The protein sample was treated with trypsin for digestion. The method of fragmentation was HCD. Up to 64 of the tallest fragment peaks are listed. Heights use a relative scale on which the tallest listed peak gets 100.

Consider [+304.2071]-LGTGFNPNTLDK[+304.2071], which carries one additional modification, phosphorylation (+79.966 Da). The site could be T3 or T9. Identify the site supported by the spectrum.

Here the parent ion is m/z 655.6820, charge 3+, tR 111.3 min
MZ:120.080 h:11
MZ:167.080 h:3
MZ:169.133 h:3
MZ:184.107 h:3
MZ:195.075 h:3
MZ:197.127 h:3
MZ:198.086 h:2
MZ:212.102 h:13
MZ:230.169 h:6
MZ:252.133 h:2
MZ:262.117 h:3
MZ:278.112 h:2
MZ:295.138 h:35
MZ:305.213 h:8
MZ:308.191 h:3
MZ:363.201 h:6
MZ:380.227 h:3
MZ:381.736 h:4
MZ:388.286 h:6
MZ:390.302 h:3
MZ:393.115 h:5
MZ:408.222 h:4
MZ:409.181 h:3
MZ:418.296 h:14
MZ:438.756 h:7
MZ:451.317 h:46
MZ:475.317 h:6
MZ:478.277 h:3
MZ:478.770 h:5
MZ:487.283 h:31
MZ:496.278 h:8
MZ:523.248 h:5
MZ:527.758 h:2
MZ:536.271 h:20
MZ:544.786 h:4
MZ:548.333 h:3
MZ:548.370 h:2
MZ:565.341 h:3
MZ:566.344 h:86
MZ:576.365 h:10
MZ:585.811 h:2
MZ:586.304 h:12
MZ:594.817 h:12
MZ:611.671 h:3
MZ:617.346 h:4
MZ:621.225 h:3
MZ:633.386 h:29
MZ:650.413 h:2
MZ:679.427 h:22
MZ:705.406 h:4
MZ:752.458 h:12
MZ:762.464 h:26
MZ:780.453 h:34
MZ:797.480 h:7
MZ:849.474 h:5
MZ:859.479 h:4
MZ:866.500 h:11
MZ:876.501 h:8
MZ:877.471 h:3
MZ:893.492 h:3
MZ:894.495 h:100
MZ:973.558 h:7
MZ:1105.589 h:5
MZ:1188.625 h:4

There is a fit between b4 at 633.386, b5 at 780.453 and b6 at 894.495 and T9, and none between b4 at 633.386, b5 at 780.453 and b6 at 894.495 and T3. The site turns out to be T9: [+304.2071]-LGTGFNPNT[+79.9663]LDK[+304.2071].

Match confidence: 99%
Matched peaks:
120.08,immonium F
184.11,int NP-CO
212.10,int NP
262.12,int FN
305.21,whole tag
381.74,y4-H3PO4++
390.30,a1
393.12,int PNT[+79.9663]
418.30,b1
438.76,y5-H3PO4++
451.32,y1
475.32,b2
487.28,y6-H3PO4++
527.76,y6-NH3++
536.27,y6++
548.33,y2-H2O
548.37,a3
566.34,y2
576.37,b3
621.23,int PNT[+79.9663]LD
633.39,b4
679.43,y3
752.46,a5
762.46,y4-H3PO4
780.45,b5
866.50,a6
877.47,b6-NH3
894.50,b6
973.56,y6-H3PO4
1105.59,b8
1188.63,b9-H3PO4